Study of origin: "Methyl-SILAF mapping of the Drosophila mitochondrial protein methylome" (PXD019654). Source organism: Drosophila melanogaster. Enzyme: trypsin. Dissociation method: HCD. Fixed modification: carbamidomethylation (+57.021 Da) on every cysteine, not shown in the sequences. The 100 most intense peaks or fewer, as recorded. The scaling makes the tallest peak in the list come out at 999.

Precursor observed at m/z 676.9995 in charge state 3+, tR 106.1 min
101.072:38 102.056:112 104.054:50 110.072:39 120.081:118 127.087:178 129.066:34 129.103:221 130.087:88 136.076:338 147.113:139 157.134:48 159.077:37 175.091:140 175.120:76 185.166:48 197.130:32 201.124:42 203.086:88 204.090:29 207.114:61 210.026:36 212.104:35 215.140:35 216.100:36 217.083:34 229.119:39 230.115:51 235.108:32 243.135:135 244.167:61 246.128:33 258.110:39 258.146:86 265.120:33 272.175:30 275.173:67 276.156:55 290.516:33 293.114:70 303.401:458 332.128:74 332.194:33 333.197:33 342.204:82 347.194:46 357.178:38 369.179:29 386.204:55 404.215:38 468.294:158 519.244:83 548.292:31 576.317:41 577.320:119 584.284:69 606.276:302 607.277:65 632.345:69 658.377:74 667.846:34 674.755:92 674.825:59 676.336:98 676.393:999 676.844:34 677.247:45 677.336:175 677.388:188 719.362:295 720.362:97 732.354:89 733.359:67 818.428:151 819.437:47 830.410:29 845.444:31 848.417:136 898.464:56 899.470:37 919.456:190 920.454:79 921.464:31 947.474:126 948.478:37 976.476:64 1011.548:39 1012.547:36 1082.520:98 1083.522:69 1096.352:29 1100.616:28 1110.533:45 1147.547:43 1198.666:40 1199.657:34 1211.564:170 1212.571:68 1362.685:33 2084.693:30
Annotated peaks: 147.113 = y1, 275.173 = y2, 404.215 = y3, 519.244 = y4, 606.276 = y5, 818.428 = y7, 947.474 = y8, 1110.533 = y9, 632.345 = b5, 848.417 = b7, 919.456 = b8, 1082.520 = b9, 1211.564 = b10, 129.103 = y1-H2O, 130.087 = y1-NH3, 258.146 = y2-NH3, 386.204 = y3-H2O, 830.410 = b7-H2O, 342.204 = int. EVL, 357.178 = int. QEV, 101.072 = immonium Q, 102.056 = immonium E, 120.081 = immonium F, 136.076 = immonium Y, 607.277 = y5 isotope, 819.437 = y7 isotope, 920.454 = b8 isotope, 921.464 = b8 2nd isotope, 948.478 = y8 isotope, 1083.522 = b9 isotope, 1212.571 = b10 isotope
Call: KFQEVSEAYEVLSDEQK
Est. probability: 0.99
Molecular formula: C89H137N21O33
Cleavages seen: 10 of 16
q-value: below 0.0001
Observed mass: 2027.977 Da
Residues whose order the peaks leave open: K1-V5, S6-E7, V11-L12